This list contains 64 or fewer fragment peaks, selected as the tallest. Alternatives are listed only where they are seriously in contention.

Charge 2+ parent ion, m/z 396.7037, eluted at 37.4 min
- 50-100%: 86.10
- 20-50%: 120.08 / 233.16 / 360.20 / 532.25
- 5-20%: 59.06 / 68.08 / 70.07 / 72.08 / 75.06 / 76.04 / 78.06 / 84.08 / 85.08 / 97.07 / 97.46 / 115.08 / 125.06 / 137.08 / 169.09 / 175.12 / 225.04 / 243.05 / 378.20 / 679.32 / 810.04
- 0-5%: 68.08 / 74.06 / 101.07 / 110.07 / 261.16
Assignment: LFGDGQR
Confidence in the match: 0.90
Other contenders: none
Mods: none | Chemical formula: C34H53N11O11 | Precursor mass error: +0.3 ppm | Bond coverage: 4 of 6 | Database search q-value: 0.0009 | Organism: Chlamydomonas reinhardtii | Order not shown by the fragments: G3-D4, G5-Q6
What each peak is: 175.12 (y1), 360.20 (y3), 532.25 (y5), 679.32 (y6), 261.16 (b2), 233.16 (a2), 86.10 (immonium L/I), 101.07 (immonium Q), 120.08 (immonium F)

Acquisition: Sample species: Chlamydomonas reinhardtii. Conditions of this sample: material: soluble secretome of mating gametes; extract: SDS-PAGE gel slice, tryptic digest. Peptides were produced with trypsin as the protease. Instrument | Orbitrap Fusion.